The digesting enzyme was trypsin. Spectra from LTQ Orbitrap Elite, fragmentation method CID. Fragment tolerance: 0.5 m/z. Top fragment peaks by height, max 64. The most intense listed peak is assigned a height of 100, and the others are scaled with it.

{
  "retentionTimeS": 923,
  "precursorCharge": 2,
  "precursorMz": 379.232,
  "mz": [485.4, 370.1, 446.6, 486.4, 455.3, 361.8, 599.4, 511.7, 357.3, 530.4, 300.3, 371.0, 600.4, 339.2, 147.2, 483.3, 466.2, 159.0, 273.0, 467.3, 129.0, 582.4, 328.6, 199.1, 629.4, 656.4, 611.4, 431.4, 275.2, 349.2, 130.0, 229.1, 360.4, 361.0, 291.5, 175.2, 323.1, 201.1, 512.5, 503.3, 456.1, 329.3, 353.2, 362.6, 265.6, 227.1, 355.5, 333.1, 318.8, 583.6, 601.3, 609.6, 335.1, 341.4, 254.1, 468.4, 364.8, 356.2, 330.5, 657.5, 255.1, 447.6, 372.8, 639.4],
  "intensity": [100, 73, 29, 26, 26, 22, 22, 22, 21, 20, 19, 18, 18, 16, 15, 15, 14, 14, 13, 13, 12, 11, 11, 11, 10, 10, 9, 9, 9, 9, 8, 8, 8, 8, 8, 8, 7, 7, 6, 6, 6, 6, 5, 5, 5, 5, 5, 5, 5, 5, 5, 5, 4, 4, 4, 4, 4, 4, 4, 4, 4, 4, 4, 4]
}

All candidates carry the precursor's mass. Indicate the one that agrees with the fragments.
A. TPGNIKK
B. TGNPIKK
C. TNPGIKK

TGNPIKK, listed as B. Ion types: b and y; matched: 8 for A, 12 for B and 7 for C.

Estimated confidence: 99%
Interpreted peaks: 147.2: y1 | 159.0: b2 | 273.0: b3 | 275.2: y2 | 300.3: y5 2+ | 353.2: b4-NH3 | 466.2: b5-NH3 | 483.3: b5 | 485.4: y4 | 486.4: y4 isotope | 582.4: y5-NH3 | 599.4: y5 | 611.4: b6 | 639.4: y6-NH3 | 656.4: y6 | 657.5: y6 isotope